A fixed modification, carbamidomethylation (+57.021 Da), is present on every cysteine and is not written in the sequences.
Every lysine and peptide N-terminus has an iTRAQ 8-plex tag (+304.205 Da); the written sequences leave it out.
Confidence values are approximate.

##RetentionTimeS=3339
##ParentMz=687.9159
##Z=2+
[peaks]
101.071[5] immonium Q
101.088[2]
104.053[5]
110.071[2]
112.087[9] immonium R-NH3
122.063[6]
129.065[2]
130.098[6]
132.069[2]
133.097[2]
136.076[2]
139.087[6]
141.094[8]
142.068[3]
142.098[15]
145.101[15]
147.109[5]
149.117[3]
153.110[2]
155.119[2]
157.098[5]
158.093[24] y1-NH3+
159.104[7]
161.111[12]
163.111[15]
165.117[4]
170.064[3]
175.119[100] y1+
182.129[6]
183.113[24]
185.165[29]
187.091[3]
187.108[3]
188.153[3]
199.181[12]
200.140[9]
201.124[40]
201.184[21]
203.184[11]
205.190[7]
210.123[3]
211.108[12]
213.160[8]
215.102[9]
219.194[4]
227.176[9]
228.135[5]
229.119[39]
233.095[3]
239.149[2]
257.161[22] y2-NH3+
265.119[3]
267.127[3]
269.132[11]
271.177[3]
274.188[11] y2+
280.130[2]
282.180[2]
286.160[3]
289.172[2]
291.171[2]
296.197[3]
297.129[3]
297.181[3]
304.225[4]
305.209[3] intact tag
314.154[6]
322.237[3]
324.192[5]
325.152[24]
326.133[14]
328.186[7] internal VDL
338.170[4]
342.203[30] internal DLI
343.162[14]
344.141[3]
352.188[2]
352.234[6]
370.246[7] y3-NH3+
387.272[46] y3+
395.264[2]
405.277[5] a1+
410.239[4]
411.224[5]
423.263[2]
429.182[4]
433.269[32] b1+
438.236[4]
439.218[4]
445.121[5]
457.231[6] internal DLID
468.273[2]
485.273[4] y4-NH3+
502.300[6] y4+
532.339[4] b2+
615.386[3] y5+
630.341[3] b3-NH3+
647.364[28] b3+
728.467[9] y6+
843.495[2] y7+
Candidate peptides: {"QVDLIDLVR": "near certain"}
Elemental formula: C54[13C]7H107N16[15N]O18; Precursor error: -0.9 ppm; Matched intensity: 40%; Protein: General transcription factor IIIC subunit 4 (Gtf3c4, A0A8I6AGY8); Neutral mass: 1373.817 Da; Residues the ladder does not order: none

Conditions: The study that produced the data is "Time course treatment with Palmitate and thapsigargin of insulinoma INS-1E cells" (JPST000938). Sample origin: Rattus rattus. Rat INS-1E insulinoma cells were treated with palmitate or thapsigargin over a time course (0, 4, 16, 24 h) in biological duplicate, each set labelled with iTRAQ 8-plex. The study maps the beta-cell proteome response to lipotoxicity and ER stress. The digest was prepared with trypsin. Mass spectrometer LTQ Orbitrap Velos, fragmentation HCD.